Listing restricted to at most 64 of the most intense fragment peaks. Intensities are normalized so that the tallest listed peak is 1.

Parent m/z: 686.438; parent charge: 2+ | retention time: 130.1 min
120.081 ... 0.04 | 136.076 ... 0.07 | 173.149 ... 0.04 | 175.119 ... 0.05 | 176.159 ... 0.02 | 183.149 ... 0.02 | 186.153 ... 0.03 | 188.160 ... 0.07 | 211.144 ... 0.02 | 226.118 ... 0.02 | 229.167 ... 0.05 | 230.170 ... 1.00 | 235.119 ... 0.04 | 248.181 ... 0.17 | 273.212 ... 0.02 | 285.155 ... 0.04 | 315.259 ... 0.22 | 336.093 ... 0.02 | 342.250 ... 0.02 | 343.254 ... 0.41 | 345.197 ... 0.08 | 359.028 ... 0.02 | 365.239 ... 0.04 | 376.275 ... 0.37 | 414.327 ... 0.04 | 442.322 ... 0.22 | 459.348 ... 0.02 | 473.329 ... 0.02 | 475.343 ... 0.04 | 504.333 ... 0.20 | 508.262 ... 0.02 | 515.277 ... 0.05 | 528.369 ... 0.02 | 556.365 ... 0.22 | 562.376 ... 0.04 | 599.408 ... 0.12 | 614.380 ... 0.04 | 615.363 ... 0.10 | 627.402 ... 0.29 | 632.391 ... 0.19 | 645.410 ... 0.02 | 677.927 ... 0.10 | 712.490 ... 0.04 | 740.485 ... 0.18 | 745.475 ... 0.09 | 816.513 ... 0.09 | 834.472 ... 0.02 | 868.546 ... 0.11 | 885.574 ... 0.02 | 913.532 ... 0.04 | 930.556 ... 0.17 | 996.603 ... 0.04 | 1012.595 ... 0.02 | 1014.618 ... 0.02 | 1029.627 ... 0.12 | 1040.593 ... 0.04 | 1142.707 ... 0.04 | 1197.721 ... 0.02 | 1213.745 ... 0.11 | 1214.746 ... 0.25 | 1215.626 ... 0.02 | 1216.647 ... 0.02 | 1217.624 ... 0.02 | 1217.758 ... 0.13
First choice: (+229.16)-LVNAIQQK(+229.16)
Probability: 99%
Monoisotopic mass: 1370.8651 Da | Matched intensity: 72% | Backbone bonds with an ion: 7 of 7 | Protein match: Apoptotic protease-activating factor 1 (APAF1, O14727) | Organism: Homo sapiens | Neutral mass: 1370.861 Da | Order not fixed by the main ion series: none
Identified fragments: 230.170 -> tag ion, 285.155 -> internal-VNA, 315.259 -> a1, 343.254 -> b1, 376.275 -> y1, 414.327 -> a2, 442.322 -> b2, 504.333 -> y2, 528.369 -> a3, 556.365 -> b3, 599.408 -> a4, 614.380 -> y3-18, 615.363 -> y3-17, 627.402 -> b4, 632.391 -> y3, 677.927 -> prec-17^2+, 712.490 -> a5, 740.485 -> b5, 745.475 -> y4, 816.513 -> y5, 868.546 -> b6, 913.532 -> y6-17, 930.556 -> y6, 996.603 -> b7, 1012.595 -> y7-17, 1029.627 -> y7

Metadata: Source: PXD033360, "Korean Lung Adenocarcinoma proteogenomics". Material from Homo sapiens was analysed. The digestion used trypsin. The instrument was Q Exactive, and the fragmentation method was HCD.